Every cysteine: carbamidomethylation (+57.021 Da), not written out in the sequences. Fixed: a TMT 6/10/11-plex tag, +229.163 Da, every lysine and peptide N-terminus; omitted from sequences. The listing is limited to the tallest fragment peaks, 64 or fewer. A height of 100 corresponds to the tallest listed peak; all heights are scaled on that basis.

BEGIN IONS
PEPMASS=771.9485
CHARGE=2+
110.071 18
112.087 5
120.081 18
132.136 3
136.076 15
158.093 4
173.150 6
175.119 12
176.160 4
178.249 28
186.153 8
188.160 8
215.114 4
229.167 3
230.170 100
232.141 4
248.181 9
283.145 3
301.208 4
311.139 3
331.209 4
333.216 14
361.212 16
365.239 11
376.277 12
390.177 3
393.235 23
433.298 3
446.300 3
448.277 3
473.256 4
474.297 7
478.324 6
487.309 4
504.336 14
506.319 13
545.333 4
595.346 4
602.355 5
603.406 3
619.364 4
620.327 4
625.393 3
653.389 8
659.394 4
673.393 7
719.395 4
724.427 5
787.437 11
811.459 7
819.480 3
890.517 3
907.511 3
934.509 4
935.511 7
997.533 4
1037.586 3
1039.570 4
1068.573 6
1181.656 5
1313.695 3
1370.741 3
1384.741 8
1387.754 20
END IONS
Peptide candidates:
1. YIFASLDQK (very high)
Calculated mass: 1541.8859 Da
Explained intensity: 47%
Bond coverage: 8 of 8
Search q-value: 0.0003
Measured neutral mass: 1541.882 Da
Identified fragments: 376.277 y1, 504.336 y2, 619.364 y3, 819.480 y5, 890.517 y6, 1037.586 y7, 393.235 b1, 506.319 b2, 653.389 b3, 724.427 b4, 811.459 b5, 1039.570 b7, 487.309 y2-NH3, 365.239 a1, 478.324 a2, 625.393 a3, 120.081 Imm-F, 136.076 Imm-Y, 230.170 intact tag

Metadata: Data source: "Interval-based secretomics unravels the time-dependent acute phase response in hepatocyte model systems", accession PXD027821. The biological material was derived from Homo sapiens. Conditions of this sample: material: secretome (cell culture supernatant). Peptides were generated by digestion with trypsin. The instrument in this experiment was Q Exactive.